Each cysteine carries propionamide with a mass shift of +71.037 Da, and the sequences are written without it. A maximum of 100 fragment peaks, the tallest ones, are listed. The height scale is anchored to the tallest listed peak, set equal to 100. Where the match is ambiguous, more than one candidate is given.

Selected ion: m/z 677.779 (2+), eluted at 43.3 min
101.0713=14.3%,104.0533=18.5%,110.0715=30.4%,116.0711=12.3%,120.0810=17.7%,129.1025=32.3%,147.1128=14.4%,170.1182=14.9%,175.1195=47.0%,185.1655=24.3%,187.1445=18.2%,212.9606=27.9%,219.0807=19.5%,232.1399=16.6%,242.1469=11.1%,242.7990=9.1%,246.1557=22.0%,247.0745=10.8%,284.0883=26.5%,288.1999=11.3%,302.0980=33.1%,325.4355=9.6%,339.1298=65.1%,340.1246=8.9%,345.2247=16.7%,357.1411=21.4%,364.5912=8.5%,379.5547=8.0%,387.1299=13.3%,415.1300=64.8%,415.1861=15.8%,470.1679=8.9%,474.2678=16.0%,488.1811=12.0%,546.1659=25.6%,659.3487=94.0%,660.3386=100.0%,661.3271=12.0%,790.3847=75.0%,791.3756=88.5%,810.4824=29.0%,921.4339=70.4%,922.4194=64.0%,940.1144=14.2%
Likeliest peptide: EGDMMMGEQ[Deamidated]VAR
Reliability: 85%
Next best: EGDMMMGEQVAR at M+1 - 15%
Elemental formula: C52H87N15O21S3
Calculated monoisotopic mass: 1353.5363 Da
Matched intensity: 45%
Backbone bonds with an ion: 8 of 11
Species: Bos taurus
Fragment ions (first sequence): [(660.3386, "y6"), (791.3756, "y7"), (415.1300, "b4-H2O"), (922.4194, "y8"), (175.1195, "y1"), (302.0980, "b3"), (284.0883, "b3-H2O"), (546.1659, "b5-H2O"), (246.1557, "y2"), (219.0807, "internal DM-CO"), (104.0533, "immonium M"), (345.2247, "y3"), (474.2678, "y4"), (415.1861, "internal GEQ[Deamidated]V"), (247.0745, "internal DM")]

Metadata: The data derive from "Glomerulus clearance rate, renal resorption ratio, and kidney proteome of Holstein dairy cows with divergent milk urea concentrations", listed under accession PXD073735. Sample: Bos taurus. Sample conditions: strain: German Holstein; material: kidney cortex and medulla; medium: total mixed ration, 15% crude protein. The proteins had been digested by trypsin. MS/MS acquired on Q Exactive HF.